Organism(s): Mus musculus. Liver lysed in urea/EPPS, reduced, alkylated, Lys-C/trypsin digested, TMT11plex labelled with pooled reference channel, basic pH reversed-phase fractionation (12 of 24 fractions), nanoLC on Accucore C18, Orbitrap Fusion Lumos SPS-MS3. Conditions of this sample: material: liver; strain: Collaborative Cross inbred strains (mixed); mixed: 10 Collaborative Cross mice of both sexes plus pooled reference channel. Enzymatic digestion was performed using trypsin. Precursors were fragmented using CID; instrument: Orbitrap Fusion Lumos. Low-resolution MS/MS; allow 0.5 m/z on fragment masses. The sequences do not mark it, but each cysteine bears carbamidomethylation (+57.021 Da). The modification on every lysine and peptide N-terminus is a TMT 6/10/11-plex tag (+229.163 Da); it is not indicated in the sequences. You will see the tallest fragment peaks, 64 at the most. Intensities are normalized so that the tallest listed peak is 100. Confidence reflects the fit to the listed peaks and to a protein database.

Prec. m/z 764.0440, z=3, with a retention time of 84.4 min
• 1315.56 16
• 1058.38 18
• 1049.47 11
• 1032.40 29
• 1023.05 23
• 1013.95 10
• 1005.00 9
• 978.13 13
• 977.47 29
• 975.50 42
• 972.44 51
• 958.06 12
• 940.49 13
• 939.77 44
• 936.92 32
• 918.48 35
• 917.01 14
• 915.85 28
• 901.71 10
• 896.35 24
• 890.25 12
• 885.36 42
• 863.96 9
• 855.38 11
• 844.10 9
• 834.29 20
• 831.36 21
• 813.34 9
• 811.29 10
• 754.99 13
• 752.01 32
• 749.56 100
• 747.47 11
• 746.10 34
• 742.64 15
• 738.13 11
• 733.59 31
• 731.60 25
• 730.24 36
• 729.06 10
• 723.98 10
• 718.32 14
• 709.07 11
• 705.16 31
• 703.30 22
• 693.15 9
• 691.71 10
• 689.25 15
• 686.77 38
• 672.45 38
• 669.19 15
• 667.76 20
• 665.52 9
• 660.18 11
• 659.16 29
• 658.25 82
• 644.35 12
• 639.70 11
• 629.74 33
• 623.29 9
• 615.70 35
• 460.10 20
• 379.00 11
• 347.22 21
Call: HTSYISGPWFDM[Oxidation]YLTAR
Confidence: almost certain, 99%
Modified residues: oxidation on M12 | Elemental formula: C103[13C]4H153N24[15N]O29S | Theoretical neutral mass: 2289.1091 Da | Precursor mass error: +0.5 ppm | Cleavages seen: 11 of 16 | Protein's organism: Mus musculus | Neutral mass: 2289.110 Da
Annotation:
• 1315.56 16 "y10+"
• 1058.38 18 "b16++"
• 1049.47 11 "b16-H2O++"
• 1032.40 29 "y8+"
• 1023.05 23 "b15++"
• 1013.95 10 "b15-H2O++"
• 1005.00 9 "unassigned"
• 978.13 13 "unassigned"
• 977.47 29 "unassigned"
• 975.50 42 "b7+"
• 972.44 51 "b14++"
• 958.06 12 "unassigned"
• 940.49 13 "unassigned"
• 939.77 44 "unassigned"
• 936.92 32 "unassigned"
• 918.48 35 "b6+"
• 917.01 14 "unassigned"
• 915.85 28 "b13++"
• 901.71 10 "unassigned"
• 896.35 24 "unassigned"
• 890.25 12 "unassigned"
• 885.36 42 "y7+"
• 863.96 9 "unassigned"
• 855.38 11 "unassigned"
• 844.10 9 "unassigned"
• 834.29 20 "b12++"
• 831.36 21 "b5+"
• 813.34 9 "b5-H2O+"
• 811.29 10 "unassigned"
• 754.99 13 "unassigned"
• 752.01 32 "b11-H2O++"
• 749.56 100 "unassigned"
• 747.47 11 "unassigned"
• 746.10 34 "unassigned"
• 742.64 15 "unassigned"
• 738.13 11 "unassigned"
• 733.59 31 "unassigned"
• 731.60 25 "unassigned"
• 730.24 36 "y12++"
• 729.06 10 "unassigned"
• 723.98 10 "unassigned"
• 718.32 14 "b4+"
• 709.07 11 "unassigned"
• 705.16 31 "unassigned"
• 703.30 22 "b10++"
• 693.15 9 "unassigned"
• 691.71 10 "unassigned"
• 689.25 15 "unassigned"
• 686.77 38 "y11++"
• 672.45 38 "unassigned"
• 669.19 15 "unassigned"
• 667.76 20 "unassigned"
• 665.52 9 "unassigned"
• 660.18 11 "unassigned"
• 659.16 29 "unassigned"
• 658.25 82 "y10++"
• 644.35 12 "unassigned"
• 639.70 11 "unassigned"
• 629.74 33 "b9++"
• 623.29 9 "y5+"
• 615.70 35 "unassigned"
• 460.10 20 "y4+ or b6++"
• 379.00 11 "unassigned"
• 347.22 21 "y3+"